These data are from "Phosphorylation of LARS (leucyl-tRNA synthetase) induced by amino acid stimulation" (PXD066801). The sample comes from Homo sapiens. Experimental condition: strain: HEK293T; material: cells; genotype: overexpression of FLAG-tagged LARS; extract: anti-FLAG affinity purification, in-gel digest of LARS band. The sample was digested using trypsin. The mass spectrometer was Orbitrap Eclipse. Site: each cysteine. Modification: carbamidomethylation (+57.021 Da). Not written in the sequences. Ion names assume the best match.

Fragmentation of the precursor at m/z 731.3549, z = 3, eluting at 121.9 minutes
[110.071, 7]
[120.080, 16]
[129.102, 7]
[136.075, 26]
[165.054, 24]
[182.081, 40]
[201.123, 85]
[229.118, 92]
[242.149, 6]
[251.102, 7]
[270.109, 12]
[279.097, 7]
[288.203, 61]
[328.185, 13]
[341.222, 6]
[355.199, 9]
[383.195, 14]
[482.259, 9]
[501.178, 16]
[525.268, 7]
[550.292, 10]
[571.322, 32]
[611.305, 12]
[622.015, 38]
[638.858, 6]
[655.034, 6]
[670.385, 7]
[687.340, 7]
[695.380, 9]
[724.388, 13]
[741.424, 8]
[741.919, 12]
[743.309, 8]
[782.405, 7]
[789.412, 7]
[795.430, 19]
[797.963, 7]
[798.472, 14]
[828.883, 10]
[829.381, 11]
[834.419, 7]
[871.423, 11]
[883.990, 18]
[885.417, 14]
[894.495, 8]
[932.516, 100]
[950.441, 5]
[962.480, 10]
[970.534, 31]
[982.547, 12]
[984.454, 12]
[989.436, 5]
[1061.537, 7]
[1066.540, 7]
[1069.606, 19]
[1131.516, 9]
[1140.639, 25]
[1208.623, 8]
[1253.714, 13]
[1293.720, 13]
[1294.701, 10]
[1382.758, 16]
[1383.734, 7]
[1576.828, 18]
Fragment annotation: 182.081 = y1 +Y, 550.292 = y5, 687.340 = y6 +H, 834.419 = y7 +F, 962.480 = y8 +Q, 1061.537 = y9 +V, 1208.623 = y10 +F, 242.149 = b3 +AGL, 984.454 = b9, 1131.516 = b10 +F, 110.071 = Imm-H, 120.080 = Imm-F, 136.075 = Imm-Y
Possible sequences: {"AGLPCQDLEFVQFHPTGIY": 0.90}
Precursor error: +0.9 ppm | Bond coverage: 8 of 18 | Measured neutral mass: 2191.043 Da | Order taken from the database: A1-L3, P4-E9, P15-I18